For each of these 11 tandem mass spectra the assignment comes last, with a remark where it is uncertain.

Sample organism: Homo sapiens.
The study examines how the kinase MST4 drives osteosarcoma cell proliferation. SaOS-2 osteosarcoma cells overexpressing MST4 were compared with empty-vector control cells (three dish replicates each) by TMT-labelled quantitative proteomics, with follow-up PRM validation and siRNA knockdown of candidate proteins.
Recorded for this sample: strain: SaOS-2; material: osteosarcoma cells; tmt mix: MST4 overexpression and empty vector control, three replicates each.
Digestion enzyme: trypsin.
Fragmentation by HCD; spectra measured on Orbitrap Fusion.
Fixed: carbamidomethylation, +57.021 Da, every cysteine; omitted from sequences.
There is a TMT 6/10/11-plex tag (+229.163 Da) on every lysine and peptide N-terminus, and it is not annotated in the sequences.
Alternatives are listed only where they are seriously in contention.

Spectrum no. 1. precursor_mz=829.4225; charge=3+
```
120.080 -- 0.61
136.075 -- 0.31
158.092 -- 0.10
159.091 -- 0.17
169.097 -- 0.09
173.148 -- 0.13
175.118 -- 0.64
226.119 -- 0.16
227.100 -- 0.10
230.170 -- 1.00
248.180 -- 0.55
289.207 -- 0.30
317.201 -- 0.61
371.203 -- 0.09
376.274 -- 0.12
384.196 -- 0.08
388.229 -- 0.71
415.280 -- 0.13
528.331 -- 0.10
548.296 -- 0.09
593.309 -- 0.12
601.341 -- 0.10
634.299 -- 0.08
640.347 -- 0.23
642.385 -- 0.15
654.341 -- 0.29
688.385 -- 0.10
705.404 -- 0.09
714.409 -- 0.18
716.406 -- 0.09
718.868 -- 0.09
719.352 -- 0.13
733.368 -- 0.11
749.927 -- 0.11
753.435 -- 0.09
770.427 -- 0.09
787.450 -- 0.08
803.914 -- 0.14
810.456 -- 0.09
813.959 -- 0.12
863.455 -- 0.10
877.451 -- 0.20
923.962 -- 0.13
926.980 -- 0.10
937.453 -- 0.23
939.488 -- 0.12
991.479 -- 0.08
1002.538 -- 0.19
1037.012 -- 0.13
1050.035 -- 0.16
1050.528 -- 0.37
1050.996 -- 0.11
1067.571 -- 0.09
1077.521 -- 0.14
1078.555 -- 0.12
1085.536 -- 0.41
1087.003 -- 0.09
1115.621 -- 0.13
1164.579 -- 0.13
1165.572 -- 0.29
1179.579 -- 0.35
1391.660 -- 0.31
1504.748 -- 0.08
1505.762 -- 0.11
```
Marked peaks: [(120.08, "Imm-F"), (158.09, "y1-NH3"), (175.12, "y1"), (227.10, "internal PE"), (230.17, "tag ion"), (289.21, "a1"), (317.20, "b1"), (371.20, "y3-NH3"), (388.23, "y3"), (548.30, "b8(2+)"), (634.30, "y5"), (640.35, "b4"), (654.34, "b10(2+)"), (718.87, "b11(2+)"), (733.37, "y6"), (753.44, "b5"), (803.91, "b13(2+)"), (810.46, "b6"), (877.45, "b14(2+)"), (923.96, "y16(2+)"), (926.98, "b15(2+)"), (937.45, "y8"), (939.49, "b7"), (1037.01, "y18(2+)"), (1050.04, "b17(2+)"), (1050.53, "y9"), (1078.56, "b8-NH3"), (1085.54, "y19(2+)"), (1179.58, "y10"), (1391.66, "y12")]
Putative peptide: SPPELGERPDELGFVMDNVR
Confidence in the match: 0.99
Formula: C105[13C]4H173N28[15N]O35S | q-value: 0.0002 | From protein: Plexin-A1 (PLXNA1, Q9UIW2)

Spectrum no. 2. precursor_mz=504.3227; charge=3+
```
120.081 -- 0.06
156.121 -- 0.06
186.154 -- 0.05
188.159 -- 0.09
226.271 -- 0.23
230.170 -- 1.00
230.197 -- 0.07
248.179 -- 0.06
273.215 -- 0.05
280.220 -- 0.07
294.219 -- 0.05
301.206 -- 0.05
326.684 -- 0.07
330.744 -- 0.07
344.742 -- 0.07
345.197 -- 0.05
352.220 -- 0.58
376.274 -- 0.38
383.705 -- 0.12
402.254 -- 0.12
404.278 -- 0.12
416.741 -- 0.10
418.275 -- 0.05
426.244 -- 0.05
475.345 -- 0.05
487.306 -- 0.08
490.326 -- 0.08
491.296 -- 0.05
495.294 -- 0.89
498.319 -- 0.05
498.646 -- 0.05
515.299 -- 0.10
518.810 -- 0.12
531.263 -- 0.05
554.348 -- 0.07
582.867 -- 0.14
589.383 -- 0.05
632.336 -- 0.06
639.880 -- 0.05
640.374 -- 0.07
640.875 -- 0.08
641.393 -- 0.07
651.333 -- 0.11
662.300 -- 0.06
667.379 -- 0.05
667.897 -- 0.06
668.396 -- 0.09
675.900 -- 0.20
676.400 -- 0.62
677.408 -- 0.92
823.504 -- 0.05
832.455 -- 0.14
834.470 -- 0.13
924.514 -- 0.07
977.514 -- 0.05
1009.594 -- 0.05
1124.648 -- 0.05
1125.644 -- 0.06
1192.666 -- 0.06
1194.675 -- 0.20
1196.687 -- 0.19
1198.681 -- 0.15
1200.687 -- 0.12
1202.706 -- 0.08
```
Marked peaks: [(120.08, "Imm-F"), (230.17, "tag ion"), (294.22, "b1(2+)"), (344.74, "b2(2+)"), (376.27, "y1"), (418.28, "b3(2+)"), (475.35, "y2"), (498.32, "p-H2O(3+)"), (498.65, "p-NH3(3+)"), (518.81, "b5(2+)"), (589.38, "y3"), (823.50, "y5")]
Putative peptide: KTFSNVK
Confidence in the match: 0.90
Formula: C61[13C]12H122N13[15N]3O17 | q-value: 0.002 | From protein: Sugar phosphate exchanger 3 (SLC37A3, Q8NCC5)

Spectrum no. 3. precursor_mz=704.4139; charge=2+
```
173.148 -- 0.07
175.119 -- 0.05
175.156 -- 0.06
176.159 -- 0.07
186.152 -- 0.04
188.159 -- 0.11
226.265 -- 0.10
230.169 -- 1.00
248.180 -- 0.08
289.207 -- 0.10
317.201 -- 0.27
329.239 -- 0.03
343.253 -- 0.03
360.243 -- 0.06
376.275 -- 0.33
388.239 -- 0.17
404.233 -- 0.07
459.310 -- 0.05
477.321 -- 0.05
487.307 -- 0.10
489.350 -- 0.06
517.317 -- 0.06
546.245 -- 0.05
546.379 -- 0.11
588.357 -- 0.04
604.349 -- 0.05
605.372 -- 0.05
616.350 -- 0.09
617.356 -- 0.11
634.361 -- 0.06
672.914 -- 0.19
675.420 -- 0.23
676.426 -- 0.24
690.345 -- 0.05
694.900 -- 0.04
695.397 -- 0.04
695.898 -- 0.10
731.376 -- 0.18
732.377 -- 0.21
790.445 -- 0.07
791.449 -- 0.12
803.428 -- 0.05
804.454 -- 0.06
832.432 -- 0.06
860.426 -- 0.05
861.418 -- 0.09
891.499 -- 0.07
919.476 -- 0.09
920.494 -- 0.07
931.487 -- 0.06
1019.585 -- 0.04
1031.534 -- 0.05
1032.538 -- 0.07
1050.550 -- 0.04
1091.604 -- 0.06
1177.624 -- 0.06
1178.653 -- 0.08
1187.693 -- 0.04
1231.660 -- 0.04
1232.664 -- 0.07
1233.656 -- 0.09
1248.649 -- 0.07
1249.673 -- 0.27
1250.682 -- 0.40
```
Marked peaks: [(230.17, "tag ion"), (289.21, "a1"), (317.20, "b1"), (376.28, "y1"), (404.23, "b2"), (517.32, "b3"), (604.35, "b4"), (695.90, "p-NH3(2+)"), (832.43, "b6"), (891.50, "y6")]
Putative peptide: SSLSNNSLK
Confidence in the match: 0.99
Formula: C54[13C]8H108N14[15N]2O20 | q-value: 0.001 | From protein: Ankyrin repeat domain-containing protein 50 (ANKRD50, Q9ULJ7)

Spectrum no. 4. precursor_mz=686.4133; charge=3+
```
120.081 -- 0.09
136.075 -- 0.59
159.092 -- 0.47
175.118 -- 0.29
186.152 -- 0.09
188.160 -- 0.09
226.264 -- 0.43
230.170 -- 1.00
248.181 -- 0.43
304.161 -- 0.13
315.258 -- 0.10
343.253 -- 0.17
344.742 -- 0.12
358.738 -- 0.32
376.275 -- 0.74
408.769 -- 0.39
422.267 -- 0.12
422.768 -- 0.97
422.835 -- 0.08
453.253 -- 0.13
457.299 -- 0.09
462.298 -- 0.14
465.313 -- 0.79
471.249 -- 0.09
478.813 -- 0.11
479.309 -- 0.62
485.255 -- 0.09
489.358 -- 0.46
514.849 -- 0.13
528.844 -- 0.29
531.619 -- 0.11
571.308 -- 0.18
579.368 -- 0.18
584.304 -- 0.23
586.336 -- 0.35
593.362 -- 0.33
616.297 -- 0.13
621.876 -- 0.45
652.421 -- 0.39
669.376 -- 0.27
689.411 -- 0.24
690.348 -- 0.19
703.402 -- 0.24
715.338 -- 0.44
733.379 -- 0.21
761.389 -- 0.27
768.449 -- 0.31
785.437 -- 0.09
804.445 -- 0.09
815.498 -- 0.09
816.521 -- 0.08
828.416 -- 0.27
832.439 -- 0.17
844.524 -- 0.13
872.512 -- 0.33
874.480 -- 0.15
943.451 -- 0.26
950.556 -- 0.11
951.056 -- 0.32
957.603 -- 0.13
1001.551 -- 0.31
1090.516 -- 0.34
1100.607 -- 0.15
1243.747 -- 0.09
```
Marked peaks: [(136.08, "Imm-Y"), (230.17, "tag ion"), (358.74, "b2(2+)"), (376.28, "y1"), (422.77, "b3(2+)"), (479.31, "b4(2+)"), (489.36, "y2"), (528.84, "b5(2+)"), (593.36, "b6(2+)"), (621.88, "b7(2+)"), (652.42, "y3"), (703.40, "b8(2+)"), (816.52, "a3"), (844.52, "b3"), (872.51, "y5"), (957.60, "b4"), (1001.55, "y6"), (1100.61, "y7")]
Putative peptide: KEQIVEGYYLK
Confidence in the match: 0.99
Formula: C88[13C]12H160N17[15N]3O25 | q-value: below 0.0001 | From protein: Ras GTPase-activating protein 1 (RASA1, P20936)

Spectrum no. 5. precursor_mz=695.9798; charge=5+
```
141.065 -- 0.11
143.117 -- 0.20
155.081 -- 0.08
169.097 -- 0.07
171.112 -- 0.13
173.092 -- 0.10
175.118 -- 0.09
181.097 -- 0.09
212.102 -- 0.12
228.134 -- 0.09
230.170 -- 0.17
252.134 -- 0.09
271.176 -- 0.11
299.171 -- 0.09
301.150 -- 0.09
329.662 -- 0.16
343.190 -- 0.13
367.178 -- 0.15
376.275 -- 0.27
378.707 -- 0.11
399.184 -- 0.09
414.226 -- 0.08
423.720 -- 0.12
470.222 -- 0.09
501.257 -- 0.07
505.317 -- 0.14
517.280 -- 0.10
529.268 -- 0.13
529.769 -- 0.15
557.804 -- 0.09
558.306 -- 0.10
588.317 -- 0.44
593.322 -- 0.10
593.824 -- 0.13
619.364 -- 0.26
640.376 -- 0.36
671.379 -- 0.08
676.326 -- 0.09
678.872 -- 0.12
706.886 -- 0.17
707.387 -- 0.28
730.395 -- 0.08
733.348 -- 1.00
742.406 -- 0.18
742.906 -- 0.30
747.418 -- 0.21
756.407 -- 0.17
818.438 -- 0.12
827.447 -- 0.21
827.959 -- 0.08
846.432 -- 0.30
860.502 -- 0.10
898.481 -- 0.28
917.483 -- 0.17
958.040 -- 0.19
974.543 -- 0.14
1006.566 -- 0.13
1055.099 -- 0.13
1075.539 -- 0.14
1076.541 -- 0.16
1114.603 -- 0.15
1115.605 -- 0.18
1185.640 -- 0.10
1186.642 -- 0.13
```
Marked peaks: [(175.12, "y1"), (230.17, "tag ion"), (271.18, "y2-NH3"), (399.18, "internal PTAE"), (470.22, "internal PTAEA"), (517.28, "b3"), (588.32, "b4"), (640.38, "y6"), (671.38, "y19(3+)"), (756.41, "b6"), (827.45, "b7"), (898.48, "b8"), (958.04, "y18(2+)"), (1006.57, "y19(2+)"), (1055.10, "y20(2+)")]
Putative peptide: ESAAPAAAPTAEAPPPSVVTRPEPQALPSPAIR
Confidence in the match: 0.90
Formula: C151[13C]4H252N41[15N]O48 | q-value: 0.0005 | From protein: Probable ATP-dependent RNA helicase DDX17 (DDX17, Q92841)

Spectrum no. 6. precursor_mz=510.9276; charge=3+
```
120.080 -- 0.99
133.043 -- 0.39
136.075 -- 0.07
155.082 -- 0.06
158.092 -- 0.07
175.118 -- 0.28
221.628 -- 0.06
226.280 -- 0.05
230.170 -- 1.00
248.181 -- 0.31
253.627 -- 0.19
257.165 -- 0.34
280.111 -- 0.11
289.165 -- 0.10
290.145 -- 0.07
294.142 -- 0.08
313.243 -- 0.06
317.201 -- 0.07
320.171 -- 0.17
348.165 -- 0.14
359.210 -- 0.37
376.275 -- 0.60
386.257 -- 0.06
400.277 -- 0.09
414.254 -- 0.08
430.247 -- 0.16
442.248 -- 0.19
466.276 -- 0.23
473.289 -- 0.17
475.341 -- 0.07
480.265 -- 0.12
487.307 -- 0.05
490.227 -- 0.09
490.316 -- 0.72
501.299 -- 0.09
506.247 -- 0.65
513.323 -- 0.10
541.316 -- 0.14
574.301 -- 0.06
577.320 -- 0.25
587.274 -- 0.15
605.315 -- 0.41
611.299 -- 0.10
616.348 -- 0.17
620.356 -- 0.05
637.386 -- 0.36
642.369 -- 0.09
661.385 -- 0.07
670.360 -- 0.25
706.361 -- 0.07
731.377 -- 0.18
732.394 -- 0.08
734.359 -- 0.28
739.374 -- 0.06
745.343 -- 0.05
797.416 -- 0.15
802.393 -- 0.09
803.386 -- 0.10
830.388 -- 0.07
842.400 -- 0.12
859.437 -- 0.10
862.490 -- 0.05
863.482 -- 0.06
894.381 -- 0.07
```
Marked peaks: [(120.08, "Imm-F"), (133.04, "Imm-C(cam)"), (230.17, "tag ion"), (359.21, "b1"), (376.28, "y1"), (442.25, "b2-CH4SO"), (473.29, "y2-NH3"), (490.32, "y2"), (506.25, "b2"), (541.32, "b3-CH4SO"), (577.32, "a3"), (605.32, "b3"), (620.36, "y3-NH3"), (637.39, "y3"), (670.36, "b4-CH4SO"), (706.36, "a4"), (734.36, "b4"), (797.42, "y4"), (830.39, "b5-CH4SO"), (894.38, "b5")]
Putative peptide: EM[+15.9949]VECFNK
Confidence in the match: 0.99
Formula: C60[13C]8H109N13[15N]2O20S2 | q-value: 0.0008 | From protein: Delta(3,5)-Delta(2,4)-dienoyl-CoA isomerase, mitochondrial (ECH1, Q13011)

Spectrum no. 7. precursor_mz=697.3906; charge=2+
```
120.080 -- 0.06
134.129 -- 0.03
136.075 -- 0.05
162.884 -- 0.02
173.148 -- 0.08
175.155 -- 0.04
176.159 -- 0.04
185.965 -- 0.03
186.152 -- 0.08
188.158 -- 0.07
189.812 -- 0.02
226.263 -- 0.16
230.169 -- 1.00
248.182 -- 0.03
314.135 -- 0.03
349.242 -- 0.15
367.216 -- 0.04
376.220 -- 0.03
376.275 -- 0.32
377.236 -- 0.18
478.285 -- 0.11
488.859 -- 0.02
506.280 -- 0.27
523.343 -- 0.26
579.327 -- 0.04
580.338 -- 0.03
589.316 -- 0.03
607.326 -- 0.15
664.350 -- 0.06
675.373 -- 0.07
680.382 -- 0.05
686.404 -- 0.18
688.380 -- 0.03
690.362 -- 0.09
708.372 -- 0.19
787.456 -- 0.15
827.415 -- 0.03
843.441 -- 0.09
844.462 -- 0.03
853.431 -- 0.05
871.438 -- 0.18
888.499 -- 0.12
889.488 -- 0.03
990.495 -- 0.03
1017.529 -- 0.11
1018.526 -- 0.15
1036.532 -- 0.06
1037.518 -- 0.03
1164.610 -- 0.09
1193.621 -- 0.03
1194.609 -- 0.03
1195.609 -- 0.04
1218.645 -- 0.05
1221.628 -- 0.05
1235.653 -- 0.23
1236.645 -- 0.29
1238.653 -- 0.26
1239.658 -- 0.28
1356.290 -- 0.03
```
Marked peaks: [(120.08, "Imm-F"), (136.08, "Imm-Y"), (230.17, "tag ion"), (349.24, "a1"), (376.28, "y1"), (377.24, "b1"), (478.29, "a2"), (506.28, "b2"), (523.34, "y2"), (579.33, "a3"), (589.32, "b3-H2O"), (607.33, "b3"), (680.38, "a4"), (686.40, "y3"), (688.38, "p-H2O(2+)"), (690.36, "b4-H2O"), (708.37, "b4"), (787.46, "y4"), (843.44, "a5"), (853.43, "b5-H2O"), (871.44, "b5"), (888.50, "y5")]
Putative peptide: FETTYFK
Confidence in the match: 0.99
Formula: C62[13C]8H102N10[15N]2O17 | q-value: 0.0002 | From protein: Acetyl-coenzyme A synthetase, cytoplasmic (ACSS2, Q9NR19)

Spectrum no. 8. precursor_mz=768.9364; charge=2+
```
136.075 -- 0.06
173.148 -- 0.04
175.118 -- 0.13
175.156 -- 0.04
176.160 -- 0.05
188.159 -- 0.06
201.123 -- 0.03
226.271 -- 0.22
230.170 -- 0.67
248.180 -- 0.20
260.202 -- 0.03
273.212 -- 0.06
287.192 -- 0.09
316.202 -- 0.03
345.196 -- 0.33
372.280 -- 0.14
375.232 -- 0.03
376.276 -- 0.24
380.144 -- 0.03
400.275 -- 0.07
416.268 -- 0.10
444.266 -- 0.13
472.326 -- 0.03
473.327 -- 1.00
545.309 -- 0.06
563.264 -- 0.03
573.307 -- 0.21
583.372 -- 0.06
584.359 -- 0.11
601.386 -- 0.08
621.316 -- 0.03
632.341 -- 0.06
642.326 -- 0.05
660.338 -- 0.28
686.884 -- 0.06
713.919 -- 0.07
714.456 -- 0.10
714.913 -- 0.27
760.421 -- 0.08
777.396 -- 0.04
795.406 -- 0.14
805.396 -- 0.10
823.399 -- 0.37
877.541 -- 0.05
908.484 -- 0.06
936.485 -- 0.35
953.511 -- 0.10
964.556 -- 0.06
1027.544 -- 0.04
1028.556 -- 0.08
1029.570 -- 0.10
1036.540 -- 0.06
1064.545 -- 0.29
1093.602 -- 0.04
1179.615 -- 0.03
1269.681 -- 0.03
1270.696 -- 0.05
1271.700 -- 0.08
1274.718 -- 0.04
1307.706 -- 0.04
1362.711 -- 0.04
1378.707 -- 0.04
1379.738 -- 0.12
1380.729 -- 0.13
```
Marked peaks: [(136.08, "Imm-Y"), (230.17, "tag ion"), (345.20, "b1"), (376.28, "y1"), (380.14, "internal ESY"), (416.27, "a2"), (444.27, "b2"), (473.33, "y2"), (545.31, "a3"), (573.31, "b3"), (583.37, "y3-H2O"), (584.36, "y3-NH3"), (601.39, "y3"), (632.34, "a4"), (642.33, "b4-H2O"), (660.34, "b4"), (760.42, "p-NH3(2+)"), (795.41, "a5"), (805.40, "b5-H2O"), (823.40, "b5"), (877.54, "y5"), (908.48, "a6"), (936.49, "b6"), (964.56, "y6"), (1064.55, "b7"), (1093.60, "y7")]
Putative peptide: DVESYLQPK
Confidence in the match: 0.99
Formula: C64[13C]8H115N13[15N]2O21 | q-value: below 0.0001 | From protein: PIN2/TERF1-interacting telomerase inhibitor 1 (PINX1, Q96BK5)

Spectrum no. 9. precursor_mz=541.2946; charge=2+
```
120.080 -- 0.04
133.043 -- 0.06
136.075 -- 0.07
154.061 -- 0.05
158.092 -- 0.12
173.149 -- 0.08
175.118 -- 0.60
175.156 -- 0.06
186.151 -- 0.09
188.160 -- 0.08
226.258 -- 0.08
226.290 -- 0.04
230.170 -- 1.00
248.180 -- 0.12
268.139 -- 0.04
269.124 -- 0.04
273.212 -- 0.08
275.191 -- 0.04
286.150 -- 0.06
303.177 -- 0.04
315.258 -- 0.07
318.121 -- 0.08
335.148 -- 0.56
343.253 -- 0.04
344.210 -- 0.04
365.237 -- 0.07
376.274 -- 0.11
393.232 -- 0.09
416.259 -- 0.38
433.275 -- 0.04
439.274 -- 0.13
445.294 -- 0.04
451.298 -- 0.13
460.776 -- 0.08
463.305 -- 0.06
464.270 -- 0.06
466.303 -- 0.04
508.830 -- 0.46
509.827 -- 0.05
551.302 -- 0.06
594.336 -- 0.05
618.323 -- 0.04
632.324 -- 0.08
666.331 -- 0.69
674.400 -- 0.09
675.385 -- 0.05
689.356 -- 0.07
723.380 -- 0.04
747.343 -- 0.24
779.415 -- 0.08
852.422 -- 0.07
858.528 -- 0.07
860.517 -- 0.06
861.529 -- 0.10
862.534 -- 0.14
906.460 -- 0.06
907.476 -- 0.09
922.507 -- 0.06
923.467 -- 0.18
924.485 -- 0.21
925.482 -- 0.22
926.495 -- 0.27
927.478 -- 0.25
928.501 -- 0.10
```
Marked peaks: [(136.08, "Imm-Y"), (158.09, "y1-NH3"), (175.12, "y1"), (230.17, "tag ion"), (286.15, "y2-NH3"), (303.18, "y2"), (365.24, "a1"), (393.23, "b1"), (416.26, "y3"), (464.27, "b2"), (551.30, "b3"), (618.32, "y5"), (666.33, "b4"), (689.36, "y6"), (779.42, "b5"), (907.48, "b6")]
Putative peptide: YASDLQR
Confidence in the match: 0.99
Formula: C44[13C]4H77N12[15N]O15 | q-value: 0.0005 | From protein: Zinc finger protein 319 (ZNF319, Q9P2F9)

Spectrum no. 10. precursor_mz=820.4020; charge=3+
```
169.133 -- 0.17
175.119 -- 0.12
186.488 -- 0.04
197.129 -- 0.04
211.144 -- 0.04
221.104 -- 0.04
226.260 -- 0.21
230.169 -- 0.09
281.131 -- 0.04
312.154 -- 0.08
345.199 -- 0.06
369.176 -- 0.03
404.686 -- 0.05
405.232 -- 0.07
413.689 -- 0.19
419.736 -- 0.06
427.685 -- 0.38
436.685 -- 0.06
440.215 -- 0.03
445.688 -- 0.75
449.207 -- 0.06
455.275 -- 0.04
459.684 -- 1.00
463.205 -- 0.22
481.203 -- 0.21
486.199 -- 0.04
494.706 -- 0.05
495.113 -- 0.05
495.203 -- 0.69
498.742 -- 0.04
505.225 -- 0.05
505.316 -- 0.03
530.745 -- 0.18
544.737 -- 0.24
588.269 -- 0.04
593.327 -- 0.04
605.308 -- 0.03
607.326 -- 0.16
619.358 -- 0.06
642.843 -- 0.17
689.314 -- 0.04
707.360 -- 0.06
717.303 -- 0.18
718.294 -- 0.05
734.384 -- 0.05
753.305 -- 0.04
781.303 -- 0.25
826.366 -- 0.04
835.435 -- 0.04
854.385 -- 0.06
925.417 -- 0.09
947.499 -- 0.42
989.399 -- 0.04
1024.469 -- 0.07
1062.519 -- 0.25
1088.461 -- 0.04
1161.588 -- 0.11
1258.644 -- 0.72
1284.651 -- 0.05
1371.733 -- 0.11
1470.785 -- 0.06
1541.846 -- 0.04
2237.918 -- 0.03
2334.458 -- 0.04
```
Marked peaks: [(169.13, "internal PV-CO"), (175.12, "y1"), (197.13, "internal PV"), (211.14, "internal LP"), (230.17, "tag ion"), (312.15, "internal PVD"), (345.20, "b1"), (369.18, "internal PVDG"), (405.23, "y3"), (440.22, "internal PVDGA"), (459.68, "b5(2+)"), (486.20, "b6-H2O(2+)"), (495.20, "b6(2+)"), (505.23, "b2"), (544.74, "b7(2+)"), (605.31, "y5"), (717.30, "b4-CH4SO"), (753.31, "a4"), (781.30, "b4"), (947.50, "y9"), (989.40, "b6"), (1024.47, "b7-CH4SO"), (1062.52, "y10"), (1088.46, "b7"), (1161.59, "y11"), (1258.64, "y12"), (1371.73, "y13"), (1470.79, "y14"), (1541.85, "y15")]
Putative peptide: DCM[+15.9949]EHAVLPVDGATLAEVMR
Confidence in the match: 0.99
Formula: C100[13C]4H172N27[15N]O34S3 | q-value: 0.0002 | From protein: Clustered mitochondria protein homolog (CLUH, O75153)

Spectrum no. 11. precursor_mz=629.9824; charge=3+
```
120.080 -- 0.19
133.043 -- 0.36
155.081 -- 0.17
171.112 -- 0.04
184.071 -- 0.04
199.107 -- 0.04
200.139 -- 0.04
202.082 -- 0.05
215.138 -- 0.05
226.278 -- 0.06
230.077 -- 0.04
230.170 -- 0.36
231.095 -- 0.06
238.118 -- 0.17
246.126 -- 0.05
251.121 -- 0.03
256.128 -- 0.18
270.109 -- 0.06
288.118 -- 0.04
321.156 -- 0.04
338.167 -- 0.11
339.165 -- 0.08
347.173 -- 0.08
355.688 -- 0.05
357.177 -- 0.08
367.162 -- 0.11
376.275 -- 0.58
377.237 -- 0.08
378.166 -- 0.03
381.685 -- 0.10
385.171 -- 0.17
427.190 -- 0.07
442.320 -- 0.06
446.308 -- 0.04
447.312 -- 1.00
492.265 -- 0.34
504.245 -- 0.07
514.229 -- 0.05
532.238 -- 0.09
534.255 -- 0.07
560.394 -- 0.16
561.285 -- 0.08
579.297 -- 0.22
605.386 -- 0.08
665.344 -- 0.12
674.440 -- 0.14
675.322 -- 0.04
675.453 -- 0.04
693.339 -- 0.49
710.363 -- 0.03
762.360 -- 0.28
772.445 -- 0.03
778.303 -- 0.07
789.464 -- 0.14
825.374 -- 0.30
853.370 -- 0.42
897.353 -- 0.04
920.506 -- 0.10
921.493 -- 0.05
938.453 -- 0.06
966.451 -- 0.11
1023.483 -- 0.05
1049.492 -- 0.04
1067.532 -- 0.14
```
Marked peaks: [(120.08, "Imm-F"), (133.04, "Imm-C(cam)"), (230.17, "tag ion"), (442.32, "b2"), (605.39, "b3"), (778.30, "y6-H2O"), (897.35, "y7")]
Putative peptide: IVYLCITDDDFER
Confidence in the match: 0.50